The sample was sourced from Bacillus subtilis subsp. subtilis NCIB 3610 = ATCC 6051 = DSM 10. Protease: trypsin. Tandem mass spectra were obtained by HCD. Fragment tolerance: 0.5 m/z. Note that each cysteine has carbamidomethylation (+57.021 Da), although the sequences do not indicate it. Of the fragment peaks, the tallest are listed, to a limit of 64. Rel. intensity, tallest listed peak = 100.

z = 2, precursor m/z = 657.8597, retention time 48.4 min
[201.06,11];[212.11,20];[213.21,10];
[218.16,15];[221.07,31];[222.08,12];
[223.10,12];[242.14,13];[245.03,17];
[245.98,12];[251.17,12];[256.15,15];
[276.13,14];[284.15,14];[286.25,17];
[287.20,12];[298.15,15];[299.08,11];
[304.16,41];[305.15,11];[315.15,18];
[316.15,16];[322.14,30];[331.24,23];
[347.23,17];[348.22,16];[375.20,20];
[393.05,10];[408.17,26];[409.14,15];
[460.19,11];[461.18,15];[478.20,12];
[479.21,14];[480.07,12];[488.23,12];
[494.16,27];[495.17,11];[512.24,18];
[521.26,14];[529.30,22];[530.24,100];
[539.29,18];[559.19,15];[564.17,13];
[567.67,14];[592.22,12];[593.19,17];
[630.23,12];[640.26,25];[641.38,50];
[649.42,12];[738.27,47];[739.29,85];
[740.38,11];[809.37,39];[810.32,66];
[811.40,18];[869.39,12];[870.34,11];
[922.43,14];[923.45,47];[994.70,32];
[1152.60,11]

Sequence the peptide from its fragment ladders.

Precursor at m/z 657.8597 and 2+, hence neutral mass 1313.705 Da.

y series from the C-terminal end, starting value H2O + H+ (19.018):
y2 218.16: +199.14 = a gap that fits A + K/Q (order open)
y3 331.24: +113.08 = L/I
y4 494.16: +162.92 = Y
y5 641.38: +147.22 = F
y6 738.27: +96.89 = P
y7 809.37: +71.10 = A
y8 922.43: +113.06 = L/I
End of the y ladder to MH+: 392.28 = an unresolved gap

The b series goes from the N-terminus, and its starting value is a proton (1.007):
b2 221.07: +220.06 = a gap that fits G + Y (order open)
b3 322.14: +101.07 = T
b4 393.05: +70.91 = A

These singly charged ions give only part of the sequence: {220.06}TALAPFYL{199.14}. Each L may be isoleucine.

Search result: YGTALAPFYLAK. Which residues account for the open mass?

YG weighs 220.085, for the gap of 220.06.
AK weighs 199.132, for the gap of 199.14.
Total: 1313.702 Da calculated, 1313.705 Da from the precursor.

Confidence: high, 99%
Annotated peaks: y(2)-NH3 (201.06); y(2) (218.16); b(2) (221.07); b(3)-H2O (304.16); b(3) (322.14); y(3) (331.24); b(4)-H2O (375.20); b(4) (393.05); a(5) (478.20); b(5)-H2O (488.23); y(4) (494.16); y(4) isotope (495.17); b(6)-H2O (559.19); y(5) (641.38); y(6) (738.27); y(7) (809.37); y(8) (922.43)